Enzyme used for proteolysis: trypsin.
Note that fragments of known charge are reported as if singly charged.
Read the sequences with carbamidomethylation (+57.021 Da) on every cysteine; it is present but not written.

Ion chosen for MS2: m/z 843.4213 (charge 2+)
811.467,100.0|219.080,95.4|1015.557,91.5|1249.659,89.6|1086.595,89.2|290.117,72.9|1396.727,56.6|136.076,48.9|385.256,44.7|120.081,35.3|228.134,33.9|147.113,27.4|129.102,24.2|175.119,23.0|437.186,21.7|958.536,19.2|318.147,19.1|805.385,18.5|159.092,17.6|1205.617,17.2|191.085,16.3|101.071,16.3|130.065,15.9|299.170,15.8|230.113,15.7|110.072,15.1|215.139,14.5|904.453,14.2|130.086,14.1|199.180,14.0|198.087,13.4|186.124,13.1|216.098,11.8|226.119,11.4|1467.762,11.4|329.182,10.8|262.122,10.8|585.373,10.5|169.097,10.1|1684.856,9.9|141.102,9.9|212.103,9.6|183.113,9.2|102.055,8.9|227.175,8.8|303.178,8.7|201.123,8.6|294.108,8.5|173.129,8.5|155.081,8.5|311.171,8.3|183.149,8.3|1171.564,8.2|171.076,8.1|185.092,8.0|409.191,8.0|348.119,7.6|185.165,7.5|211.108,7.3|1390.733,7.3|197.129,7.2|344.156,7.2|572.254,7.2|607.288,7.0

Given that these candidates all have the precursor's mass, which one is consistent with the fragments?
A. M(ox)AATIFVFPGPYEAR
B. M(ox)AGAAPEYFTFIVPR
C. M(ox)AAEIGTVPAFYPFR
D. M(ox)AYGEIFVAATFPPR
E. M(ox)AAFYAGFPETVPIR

The answer is E.

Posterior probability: 0.99
Annotation: 102.055 = imm(E) | 120.081 = imm(F) | 136.076 = imm(Y) | 155.081 = b2-CH4SO | 173.129 = internal TV-CO | 175.119 = y1 | 183.113 = internal TV-H2O | 191.085 = a2 | 197.129 = internal VP | 201.123 = internal TV | 219.080 = b2 | 226.119 = b3-CH4SO | 262.122 = a3 | 290.117 = b3 | 385.256 = y3 | 409.191 = a4 | 437.186 = b4 | 585.373 = y5 | 607.288 = b6-CH4SO | 811.467 = y7 | 958.536 = y8 | 1015.557 = y9 | 1086.595 = y10 | 1249.659 = y11 | 1396.727 = y12 | 1467.762 = y13